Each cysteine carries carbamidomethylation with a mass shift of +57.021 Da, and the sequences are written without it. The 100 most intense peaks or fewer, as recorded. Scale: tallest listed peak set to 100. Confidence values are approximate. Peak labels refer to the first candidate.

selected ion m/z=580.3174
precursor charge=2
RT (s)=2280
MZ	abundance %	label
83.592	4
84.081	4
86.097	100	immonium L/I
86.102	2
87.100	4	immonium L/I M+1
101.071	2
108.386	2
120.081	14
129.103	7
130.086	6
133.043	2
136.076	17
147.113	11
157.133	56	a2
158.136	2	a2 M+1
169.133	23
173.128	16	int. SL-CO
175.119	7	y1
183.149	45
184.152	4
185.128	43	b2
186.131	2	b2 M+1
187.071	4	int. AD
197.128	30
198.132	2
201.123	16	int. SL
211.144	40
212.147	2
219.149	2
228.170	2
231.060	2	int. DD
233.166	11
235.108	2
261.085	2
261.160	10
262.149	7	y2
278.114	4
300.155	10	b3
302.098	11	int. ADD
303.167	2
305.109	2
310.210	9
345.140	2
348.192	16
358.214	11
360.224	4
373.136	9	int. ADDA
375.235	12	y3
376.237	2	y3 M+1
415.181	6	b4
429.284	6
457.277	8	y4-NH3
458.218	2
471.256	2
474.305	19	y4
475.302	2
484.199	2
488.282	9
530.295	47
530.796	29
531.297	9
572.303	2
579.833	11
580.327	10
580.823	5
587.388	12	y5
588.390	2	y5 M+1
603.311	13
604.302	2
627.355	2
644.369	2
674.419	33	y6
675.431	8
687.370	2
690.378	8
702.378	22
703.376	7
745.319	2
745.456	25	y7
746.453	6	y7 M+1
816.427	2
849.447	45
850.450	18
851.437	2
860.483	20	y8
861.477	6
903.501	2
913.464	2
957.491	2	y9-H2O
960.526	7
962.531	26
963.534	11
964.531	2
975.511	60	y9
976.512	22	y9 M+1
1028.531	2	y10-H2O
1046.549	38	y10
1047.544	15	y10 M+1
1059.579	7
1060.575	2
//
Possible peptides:
1. IADDASLVLSR (high, 99%)
Modified residues: none
Chemical formula: C49H86N14O18
Calculated mass: 1158.6245 Da
Share of listed intensity explained: 48%
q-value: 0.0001
Source protein: Dolichyl-diphosphooligosaccharide--protein glycosyltransferase 48 kDa subunit (PSYICH_LOCUS12072, A0A9P0D243)
Position in protein: 52-62
Protein's organism: Psylliodes chrysocephalus
Neutral mass: 1158.620 Da
Looks chimeric with: VPLFVDQNVK [z=2] - y1 147.113, b2 197.128, b3 310.210, y3 360.224, y4 488.282, y5 603.311, y6 702.378, y7 849.447, y8 962.531, y9 1059.579

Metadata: Sample species: Psylliodes chrysocephalus. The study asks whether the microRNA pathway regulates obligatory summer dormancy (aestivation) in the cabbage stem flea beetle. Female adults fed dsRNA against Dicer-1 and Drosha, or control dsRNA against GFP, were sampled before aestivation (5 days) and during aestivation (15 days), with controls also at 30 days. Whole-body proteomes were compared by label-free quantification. Sample details: material: whole body, adult females (pool of 4). The digestion used trypsin. The mass spectrometer used was Q Exactive, with HCD as the fragmentation method.